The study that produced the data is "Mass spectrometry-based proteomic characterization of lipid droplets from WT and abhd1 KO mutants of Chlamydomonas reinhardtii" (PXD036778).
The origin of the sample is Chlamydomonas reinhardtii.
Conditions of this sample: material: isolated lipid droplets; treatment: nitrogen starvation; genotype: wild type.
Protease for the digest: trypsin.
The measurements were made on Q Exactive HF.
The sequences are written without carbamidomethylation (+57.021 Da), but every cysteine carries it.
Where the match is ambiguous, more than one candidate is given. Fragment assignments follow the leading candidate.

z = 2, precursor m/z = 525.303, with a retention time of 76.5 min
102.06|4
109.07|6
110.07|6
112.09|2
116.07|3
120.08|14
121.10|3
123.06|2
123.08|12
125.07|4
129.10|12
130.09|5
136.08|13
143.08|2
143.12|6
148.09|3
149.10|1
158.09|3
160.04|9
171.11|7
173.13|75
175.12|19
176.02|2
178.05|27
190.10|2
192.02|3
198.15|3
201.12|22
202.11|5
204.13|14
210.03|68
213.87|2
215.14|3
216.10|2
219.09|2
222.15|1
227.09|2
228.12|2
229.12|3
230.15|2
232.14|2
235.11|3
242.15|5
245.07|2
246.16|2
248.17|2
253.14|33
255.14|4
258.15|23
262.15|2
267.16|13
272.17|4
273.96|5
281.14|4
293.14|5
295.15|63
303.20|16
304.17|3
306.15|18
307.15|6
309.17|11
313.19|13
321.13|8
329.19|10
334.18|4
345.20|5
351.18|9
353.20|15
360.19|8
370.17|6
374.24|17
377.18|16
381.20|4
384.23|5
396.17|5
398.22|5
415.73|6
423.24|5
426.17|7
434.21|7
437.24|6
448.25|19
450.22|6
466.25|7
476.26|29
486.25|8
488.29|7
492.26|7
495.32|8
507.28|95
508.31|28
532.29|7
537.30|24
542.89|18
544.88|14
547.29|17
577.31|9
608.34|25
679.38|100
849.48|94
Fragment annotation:
y2 +GK: 204.13
y3 +V: 303.20
y4 +A: 374.24
y5 +Y: 537.30
y6 +A: 608.34
y7 +A: 679.38
y9 +GL: 849.48
b2 +SL: 201.12
b3 +G: 258.15
y1-18: 129.10
y1-17: 130.09
a2: 173.13
a3: 230.15
GLA internal: 242.15
AAY internal: 306.15
YAV internal: 334.18
AAYA internal: 377.18
Imm-Y: 136.08
Potential peptides:
* SLGLAAYAVGK	secure, 99%
Mods: none
Calculated monoisotopic mass: 1048.5917 Da
Backbone bonds with an ion: 8 of 10
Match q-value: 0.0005
Protein match: Ribophorin II (CHLRE_08g368450v5, A0A2K3DH22)
Location: 100-110